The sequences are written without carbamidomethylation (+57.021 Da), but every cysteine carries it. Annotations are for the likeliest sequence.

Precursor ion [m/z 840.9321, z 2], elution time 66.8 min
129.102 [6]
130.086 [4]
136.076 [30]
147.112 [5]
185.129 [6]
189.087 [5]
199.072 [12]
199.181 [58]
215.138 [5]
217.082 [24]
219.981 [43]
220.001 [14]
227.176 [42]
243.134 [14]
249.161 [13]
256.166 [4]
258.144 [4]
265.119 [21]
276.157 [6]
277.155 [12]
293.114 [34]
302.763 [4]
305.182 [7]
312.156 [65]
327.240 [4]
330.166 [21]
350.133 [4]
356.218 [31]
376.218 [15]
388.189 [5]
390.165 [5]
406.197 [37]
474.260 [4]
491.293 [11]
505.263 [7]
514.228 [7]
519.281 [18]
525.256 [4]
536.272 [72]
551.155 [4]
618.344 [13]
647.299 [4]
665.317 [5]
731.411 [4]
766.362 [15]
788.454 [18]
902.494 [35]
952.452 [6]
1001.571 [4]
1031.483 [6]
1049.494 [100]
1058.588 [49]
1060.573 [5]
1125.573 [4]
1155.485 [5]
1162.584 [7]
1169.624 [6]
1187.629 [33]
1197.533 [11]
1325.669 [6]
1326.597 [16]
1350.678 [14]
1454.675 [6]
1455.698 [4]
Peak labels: 147.112 -> y1 +K | 276.157 -> y2 +E | 536.272 -> y4 +PY | 665.317 -> y5 +E | 766.362 -> y6 +T | 952.452 -> y7 +W | 1049.494 -> y8 +P | 525.256 -> y8^2 | 1162.584 -> y9 +L | 1454.675 -> y11 +EY | 227.176 -> b2 +LI | 356.218 -> b3 +E | 519.281 -> b4 +Y | 129.102 -> y1-H2O | 130.086 -> y1-NH3 | 258.144 -> y2-H2O | 647.299 -> y5-H2O | 1031.483 -> y8-H2O | 199.181 -> a2 | 388.189 -> int. IEY-H2O | 390.165 -> int. EPY | 406.197 -> int. IEY | 514.228 -> int. PWTE | 136.076 -> Y immonium
Proposed peptide: LIEYLPWTEPYEK, 99%
Chemical formula: C82H117N15O23
Calculated monoisotopic mass: 1679.8447 Da
Precursor mass error: +3.0 ppm
Matched intensity: 46%
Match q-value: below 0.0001
Residues whose order the peaks leave open: P10-Y11

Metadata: The sample originates from Drosophila melanogaster. Sample conditions: material: flight muscle. The peptides come from proteins digested with trypsin. How were the spectra acquired? On Q Exactive HF, using HCD.